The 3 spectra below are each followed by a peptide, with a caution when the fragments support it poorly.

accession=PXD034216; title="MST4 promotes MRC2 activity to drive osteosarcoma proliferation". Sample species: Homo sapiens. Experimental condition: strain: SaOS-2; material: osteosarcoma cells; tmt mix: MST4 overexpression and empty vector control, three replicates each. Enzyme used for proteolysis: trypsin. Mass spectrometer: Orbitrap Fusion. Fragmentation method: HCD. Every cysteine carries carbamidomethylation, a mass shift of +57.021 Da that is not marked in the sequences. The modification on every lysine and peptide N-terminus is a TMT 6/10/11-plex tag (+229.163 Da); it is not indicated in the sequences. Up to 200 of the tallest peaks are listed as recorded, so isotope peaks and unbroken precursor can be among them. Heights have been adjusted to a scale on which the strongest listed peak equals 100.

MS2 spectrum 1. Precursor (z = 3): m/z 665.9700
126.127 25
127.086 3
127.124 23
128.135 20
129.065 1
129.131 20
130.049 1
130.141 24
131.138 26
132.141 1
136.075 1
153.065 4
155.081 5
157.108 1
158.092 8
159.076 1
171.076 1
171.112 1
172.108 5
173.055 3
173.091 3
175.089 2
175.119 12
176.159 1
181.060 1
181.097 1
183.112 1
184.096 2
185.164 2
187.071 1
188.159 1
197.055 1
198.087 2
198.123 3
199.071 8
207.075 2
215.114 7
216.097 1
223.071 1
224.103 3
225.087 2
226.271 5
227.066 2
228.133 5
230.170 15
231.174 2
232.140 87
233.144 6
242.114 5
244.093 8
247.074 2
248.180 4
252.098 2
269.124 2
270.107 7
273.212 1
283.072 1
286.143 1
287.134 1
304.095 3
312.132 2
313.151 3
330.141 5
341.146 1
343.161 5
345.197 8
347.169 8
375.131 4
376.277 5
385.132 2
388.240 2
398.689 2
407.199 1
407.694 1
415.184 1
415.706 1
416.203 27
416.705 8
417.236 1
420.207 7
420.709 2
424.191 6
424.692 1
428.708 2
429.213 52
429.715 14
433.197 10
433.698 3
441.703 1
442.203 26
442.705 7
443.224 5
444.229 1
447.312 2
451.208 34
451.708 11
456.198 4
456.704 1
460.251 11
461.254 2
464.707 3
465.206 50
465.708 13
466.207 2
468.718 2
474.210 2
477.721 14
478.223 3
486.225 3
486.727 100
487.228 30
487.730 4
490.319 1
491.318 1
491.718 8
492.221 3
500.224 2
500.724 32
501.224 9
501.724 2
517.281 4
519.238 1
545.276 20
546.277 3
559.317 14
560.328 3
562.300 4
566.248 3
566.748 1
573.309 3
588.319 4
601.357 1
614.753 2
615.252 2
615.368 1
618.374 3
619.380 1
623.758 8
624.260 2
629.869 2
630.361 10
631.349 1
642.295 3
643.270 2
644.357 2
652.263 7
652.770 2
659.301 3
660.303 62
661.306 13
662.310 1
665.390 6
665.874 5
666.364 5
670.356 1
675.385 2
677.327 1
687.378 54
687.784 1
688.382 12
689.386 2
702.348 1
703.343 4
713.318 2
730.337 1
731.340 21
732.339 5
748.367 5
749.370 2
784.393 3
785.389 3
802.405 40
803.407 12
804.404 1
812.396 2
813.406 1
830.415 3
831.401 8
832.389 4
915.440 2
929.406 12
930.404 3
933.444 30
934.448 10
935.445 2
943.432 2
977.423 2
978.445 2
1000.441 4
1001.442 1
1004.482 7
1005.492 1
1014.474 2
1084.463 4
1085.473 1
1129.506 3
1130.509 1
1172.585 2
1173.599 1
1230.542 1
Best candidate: no reliable match
Neutral mass: 1994.888 Da

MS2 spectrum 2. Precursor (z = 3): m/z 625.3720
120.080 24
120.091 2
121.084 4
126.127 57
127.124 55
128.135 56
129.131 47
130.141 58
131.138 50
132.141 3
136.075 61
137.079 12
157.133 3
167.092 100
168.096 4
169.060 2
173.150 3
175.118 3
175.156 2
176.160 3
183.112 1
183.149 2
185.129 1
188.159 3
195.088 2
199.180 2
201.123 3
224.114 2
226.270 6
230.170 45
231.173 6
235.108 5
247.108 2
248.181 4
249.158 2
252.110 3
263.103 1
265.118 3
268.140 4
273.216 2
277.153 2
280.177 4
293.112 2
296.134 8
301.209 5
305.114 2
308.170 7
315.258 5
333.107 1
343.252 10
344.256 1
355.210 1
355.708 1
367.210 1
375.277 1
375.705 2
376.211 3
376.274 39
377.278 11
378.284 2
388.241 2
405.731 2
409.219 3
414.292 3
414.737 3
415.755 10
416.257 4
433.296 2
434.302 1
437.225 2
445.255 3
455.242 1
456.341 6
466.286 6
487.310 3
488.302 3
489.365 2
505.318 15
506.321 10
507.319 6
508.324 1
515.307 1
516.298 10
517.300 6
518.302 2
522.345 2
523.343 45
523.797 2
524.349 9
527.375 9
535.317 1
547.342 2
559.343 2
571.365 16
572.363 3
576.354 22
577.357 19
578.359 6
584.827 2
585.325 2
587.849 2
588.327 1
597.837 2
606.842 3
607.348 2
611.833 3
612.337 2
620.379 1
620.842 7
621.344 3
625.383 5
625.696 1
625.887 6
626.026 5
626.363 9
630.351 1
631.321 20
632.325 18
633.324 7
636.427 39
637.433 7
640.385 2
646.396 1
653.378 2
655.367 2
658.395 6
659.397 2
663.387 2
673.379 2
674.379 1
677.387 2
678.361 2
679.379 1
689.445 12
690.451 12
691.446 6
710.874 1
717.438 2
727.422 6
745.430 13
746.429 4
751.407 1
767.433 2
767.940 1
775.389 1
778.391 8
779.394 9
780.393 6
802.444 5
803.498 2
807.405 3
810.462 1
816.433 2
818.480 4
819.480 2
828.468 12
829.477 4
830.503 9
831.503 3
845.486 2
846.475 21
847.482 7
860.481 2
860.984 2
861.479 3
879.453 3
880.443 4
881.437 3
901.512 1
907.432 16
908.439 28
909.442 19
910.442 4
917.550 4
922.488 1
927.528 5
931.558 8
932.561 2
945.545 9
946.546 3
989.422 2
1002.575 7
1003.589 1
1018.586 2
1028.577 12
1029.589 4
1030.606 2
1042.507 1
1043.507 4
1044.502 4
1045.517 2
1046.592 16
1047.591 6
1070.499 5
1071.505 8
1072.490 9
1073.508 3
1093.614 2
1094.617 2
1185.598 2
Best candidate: no reliable match
Neutral mass: 1873.094 Da

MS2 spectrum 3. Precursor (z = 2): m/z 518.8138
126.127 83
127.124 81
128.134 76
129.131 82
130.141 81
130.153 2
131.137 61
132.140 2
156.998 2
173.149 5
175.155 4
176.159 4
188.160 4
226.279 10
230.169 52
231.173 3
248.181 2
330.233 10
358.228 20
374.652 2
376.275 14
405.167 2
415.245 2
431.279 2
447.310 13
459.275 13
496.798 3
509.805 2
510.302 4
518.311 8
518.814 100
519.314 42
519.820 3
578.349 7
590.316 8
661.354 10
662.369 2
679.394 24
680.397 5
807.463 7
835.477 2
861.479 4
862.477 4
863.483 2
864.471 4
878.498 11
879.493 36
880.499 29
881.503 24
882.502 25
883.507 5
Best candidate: no peptide assigned
Neutral mass: 1035.613 Da